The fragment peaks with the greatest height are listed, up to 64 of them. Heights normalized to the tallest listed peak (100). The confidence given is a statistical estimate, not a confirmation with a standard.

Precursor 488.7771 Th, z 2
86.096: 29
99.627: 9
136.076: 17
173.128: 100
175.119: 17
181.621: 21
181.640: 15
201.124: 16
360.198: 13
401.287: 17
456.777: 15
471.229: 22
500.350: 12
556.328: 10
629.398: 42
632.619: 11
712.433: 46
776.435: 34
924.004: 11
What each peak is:
  175.119 y1 +R
  401.287 y3 +LI
  500.350 y4 +V
  629.398 y5 +E
  776.435 y6 +M[+15.9949]
  201.124 b2 +SI
  712.433 y6-CH4SO
  173.128 a2
  456.777 precursor-CH4SO^2
  86.096 Imm-L/I
Top hit: SIM[+15.9949]EVLIR
ID confidence: 99%
Could also be: none
Chemical formula: C42H77N11O13S
Calculated mass: 975.5423 Da
Backbone bonds with an ion: 5 of 7
Peptide ends: one end was not made by the enzyme
Stretches of unproven order: S1-I2

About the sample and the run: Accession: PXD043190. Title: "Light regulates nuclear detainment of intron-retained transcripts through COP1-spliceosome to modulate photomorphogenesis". Sample: Arabidopsis thaliana. Proteins were digested with trypsin. Measured on Orbitrap Fusion (HCD).